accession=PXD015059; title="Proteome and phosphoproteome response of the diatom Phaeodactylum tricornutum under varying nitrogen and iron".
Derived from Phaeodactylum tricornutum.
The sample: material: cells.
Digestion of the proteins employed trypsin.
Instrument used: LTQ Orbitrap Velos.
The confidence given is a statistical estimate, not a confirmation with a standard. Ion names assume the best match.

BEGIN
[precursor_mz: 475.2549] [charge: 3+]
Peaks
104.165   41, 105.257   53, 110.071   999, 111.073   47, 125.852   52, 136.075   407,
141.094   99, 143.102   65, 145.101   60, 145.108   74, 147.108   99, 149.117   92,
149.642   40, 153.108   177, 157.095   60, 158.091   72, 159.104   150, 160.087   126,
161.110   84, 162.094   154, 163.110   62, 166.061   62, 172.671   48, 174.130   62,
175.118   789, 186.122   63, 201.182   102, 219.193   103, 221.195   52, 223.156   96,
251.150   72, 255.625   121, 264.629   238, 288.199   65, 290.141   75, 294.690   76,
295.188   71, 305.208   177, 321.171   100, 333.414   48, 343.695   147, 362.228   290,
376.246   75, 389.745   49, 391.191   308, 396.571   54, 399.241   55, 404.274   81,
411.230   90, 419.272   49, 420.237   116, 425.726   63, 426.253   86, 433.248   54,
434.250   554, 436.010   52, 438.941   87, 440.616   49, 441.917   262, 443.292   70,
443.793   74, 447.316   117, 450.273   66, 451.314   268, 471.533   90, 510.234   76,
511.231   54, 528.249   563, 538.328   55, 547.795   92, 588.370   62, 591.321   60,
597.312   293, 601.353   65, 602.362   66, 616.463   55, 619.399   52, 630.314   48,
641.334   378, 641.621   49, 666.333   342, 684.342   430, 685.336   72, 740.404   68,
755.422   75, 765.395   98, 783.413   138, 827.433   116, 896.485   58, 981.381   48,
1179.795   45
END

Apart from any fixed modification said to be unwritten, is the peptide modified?
Yes, an iTRAQ 8-plex tag on the N-terminus.

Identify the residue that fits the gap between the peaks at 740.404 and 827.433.
The residue matching the gap of 87.029 is serine (S), residue mass 87.032.

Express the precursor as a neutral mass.
In daltons, 1422.743, from (m/z − 1.00728) × 3.

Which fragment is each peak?
110.071 is H immonium | 111.073 is H immonium iso1 | 136.075 is Y immonium | 158.091 is y1-17 | 175.118 is y1 | 223.156 is int. IH-28 | 251.150 is int. IH | 255.625 is y4-18^2+ | 264.629 is y4^2+ | 290.141 is y2 | 305.208 is intact tag | 321.171 is y5^2+ | 391.191 is y3 | 434.250 is b1 | 510.234 is y4-18 | 511.231 is y4-17 | 528.249 is y4 | 597.312 is b2 | 641.334 is y5 | 666.333 is b3-18 | 684.342 is b3 | 740.404 is y6 | 755.422 is a4 | 765.395 is b4-18 | 783.413 is b4 | 827.433 is y7 | 896.485 is b5

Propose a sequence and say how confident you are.
[+304.2054]-EYSVIHTDR
Chance of being right: 0.99

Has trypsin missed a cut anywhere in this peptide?
Missed sites: 0.

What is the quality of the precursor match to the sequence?
That is an error of +1.3 ppm, since the calculated m/z is 475.2543.

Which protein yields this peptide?
Uncharacterized protein (PTTT1_LOCUS32222, A0A8J9SAM8), residues 68 to 76.